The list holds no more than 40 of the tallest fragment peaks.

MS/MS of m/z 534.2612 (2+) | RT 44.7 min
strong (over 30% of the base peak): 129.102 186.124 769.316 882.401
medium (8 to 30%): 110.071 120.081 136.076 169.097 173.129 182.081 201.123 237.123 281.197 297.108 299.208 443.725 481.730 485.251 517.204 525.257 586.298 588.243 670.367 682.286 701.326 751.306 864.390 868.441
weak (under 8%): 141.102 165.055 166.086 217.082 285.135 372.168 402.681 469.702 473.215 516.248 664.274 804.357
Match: GKLSFHTDY
Posterior probability: 0.99
Mods: none
Formula: C49H70N12O15
Calculated monoisotopic mass: 1066.5084 Da
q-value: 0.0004
Source protein: Gamma-butyrobetaine dioxygenase (BBOX1, O75936)
Residues: 197-205
Organism: Homo sapiens
Peaks accounted for:
b2: 186.124
y7: 882.401
y6: 769.316
y7-18: 864.390
imm Y: 136.076
b3-18: 281.197
y1: 182.081
b8^2+: 443.725
b3: 299.208
y6-18: 751.306
imm H: 110.071
y4-18: 517.204
b6: 670.367
y2: 297.108
internal-LS: 201.123
prec-18^2+: 525.257
internal-LSFH: 485.251
imm F: 120.081
internal-LS-28: 173.129
b2-17: 169.097
y5: 682.286
internal-FH: 285.135
internal-TD: 217.082
internal-SFH: 372.168
internal-SFHT: 473.215
y5-18: 664.274

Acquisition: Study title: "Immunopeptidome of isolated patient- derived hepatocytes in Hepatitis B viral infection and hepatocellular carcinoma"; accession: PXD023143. The sample comes from Homo sapiens. HLA-I immunoprecipitation from isolated hepatocytes; peptides eluted with 0.15% TFA, 10 kDa filtered, C18/HLB desalted; nanoLC (50 cm C18, 2 h gradient) on Orbitrap Fusion Lumos, positive mode, DDA with HCD fragmentation. The sample: extract: HLA-I bound peptides (immunoprecipitation). Digestion protocol: none (no protease). Mass spectrometer Orbitrap Fusion Lumos, fragmentation HCD.